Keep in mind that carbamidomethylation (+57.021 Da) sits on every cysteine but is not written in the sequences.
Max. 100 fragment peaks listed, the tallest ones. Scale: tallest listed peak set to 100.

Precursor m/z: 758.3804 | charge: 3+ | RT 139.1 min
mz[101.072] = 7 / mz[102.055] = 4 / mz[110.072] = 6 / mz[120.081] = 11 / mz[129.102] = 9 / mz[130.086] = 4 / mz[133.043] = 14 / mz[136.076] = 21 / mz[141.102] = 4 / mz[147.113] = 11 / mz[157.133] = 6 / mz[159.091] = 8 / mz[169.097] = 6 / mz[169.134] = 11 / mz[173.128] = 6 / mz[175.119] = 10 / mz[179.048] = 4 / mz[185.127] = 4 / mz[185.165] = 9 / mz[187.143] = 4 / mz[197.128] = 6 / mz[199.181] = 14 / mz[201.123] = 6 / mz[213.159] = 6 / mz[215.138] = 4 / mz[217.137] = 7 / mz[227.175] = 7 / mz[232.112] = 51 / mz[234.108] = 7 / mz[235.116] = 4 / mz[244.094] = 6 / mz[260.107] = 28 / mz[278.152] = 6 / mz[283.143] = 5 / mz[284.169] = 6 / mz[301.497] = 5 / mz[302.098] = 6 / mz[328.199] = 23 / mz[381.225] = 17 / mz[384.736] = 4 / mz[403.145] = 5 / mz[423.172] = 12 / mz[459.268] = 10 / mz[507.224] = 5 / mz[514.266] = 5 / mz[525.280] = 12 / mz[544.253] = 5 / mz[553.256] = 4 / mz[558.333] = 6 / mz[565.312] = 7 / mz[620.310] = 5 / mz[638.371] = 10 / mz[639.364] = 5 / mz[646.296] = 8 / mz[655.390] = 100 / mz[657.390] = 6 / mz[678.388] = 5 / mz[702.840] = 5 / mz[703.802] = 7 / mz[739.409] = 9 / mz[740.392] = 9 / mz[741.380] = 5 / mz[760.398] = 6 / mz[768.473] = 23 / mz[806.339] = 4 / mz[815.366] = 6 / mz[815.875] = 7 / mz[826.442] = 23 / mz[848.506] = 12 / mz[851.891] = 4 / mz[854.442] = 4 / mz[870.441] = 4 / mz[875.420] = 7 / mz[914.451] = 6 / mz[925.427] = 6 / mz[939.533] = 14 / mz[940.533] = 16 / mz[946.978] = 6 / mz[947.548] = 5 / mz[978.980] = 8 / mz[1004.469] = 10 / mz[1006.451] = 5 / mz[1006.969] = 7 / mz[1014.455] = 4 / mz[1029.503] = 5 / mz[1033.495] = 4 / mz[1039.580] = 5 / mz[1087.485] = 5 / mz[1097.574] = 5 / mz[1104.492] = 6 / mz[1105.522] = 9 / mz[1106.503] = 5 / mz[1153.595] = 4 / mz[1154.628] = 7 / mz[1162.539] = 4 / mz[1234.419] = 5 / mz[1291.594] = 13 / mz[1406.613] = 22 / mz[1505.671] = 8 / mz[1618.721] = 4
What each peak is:
m/z 175.119: y(1)+
m/z 459.268: y(4)+
m/z 558.333: y(5)+
m/z 655.390: y(6)+
m/z 328.199: y(6)++
m/z 768.473: y(7)+
m/z 384.736: y(7)++
m/z 1097.574: y(10)+
m/z 213.159: b(2)+
m/z 760.398: b(6)+
m/z 875.420: b(7)+
m/z 1004.469: b(8)+
m/z 1105.522: b(9)+
m/z 553.256: b(9)++
m/z 1291.594: b(11)+
m/z 646.296: b(11)++
m/z 1406.613: b(12)+
m/z 703.802: b(12)++
m/z 1505.671: b(13)+
m/z 638.371: y(6)-NH3+
m/z 1087.485: b(9)-H2O+
m/z 544.253: b(9)-H2O++
m/z 185.165: a(2)+
m/z 302.098: internal ADD
m/z 403.145: internal TADD
m/z 102.055: immonium E
m/z 120.081: immonium F
Sequence: VIDRFEDETADDVLPVGNIR, 90%
Formula: C98H157N27O35
Share of listed intensity explained: 37%
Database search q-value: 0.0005
Protein match: Protein AATF (AATF, Q5ZIM6)
Residues: 34-53
Order not fixed by the main ion series: V1-I2, D3-E6, G17-I19

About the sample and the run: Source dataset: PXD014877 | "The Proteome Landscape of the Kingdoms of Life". Sample details: organism: Gallus gallus; fraction: high-pH fraction 7. Digestion enzyme: trypsin. Instrument: Q Exactive; fragmentation: HCD.